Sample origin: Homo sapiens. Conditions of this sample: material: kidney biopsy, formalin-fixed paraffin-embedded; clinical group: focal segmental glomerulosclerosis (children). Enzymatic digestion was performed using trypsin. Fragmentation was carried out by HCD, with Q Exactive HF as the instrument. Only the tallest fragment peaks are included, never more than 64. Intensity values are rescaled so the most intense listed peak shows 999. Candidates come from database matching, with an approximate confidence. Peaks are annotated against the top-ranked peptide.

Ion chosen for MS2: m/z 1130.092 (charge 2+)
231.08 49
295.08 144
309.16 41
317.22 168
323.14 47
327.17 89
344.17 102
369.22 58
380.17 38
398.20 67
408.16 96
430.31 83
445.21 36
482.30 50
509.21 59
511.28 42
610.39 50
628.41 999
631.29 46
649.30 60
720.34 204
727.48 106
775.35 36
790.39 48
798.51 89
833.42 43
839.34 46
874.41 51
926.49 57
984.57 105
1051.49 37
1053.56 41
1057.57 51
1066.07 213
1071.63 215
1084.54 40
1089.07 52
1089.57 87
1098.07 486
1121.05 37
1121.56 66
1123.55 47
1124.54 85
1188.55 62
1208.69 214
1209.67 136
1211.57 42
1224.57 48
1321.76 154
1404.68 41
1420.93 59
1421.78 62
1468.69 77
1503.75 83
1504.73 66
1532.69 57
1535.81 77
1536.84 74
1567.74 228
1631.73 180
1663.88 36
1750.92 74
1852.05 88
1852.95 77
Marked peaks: 628.41 is y6, 1071.63 is y10, 1208.69 is y11, 317.22 is y3, 1321.76 is y12, 295.08 is b2, 727.48 is y7, 344.17 is b3-64, 408.16 is b3, 798.51 is y8, 1124.54 is b10-64, 430.31 is y4, 1121.56 is precursor-17^2+, 1188.55 is b10, 509.21 is b4, 1532.69 is b13, 610.39 is y6-18, 231.08 is b2-64, 839.34 is b7, 1211.57 is b11-64, 380.17 is a3, 1051.49 is b9, 445.21 is b4-64
Putative peptide: M(ox)M(ox)ITSQDVLHSWAVPTLGLK
ID confidence: 0.99
Other candidates: none found
Modifications: oxidation on M1 and oxidation on M2; Elemental formula: C100H163N25O30S2; Calculated monoisotopic mass: 2258.1439 Da; Matched intensity: 46%; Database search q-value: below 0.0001; Observed mass: 2258.169 Da; Order not fixed by the main ion series: S5-D7, S11-W12, P15-T16, G18-K20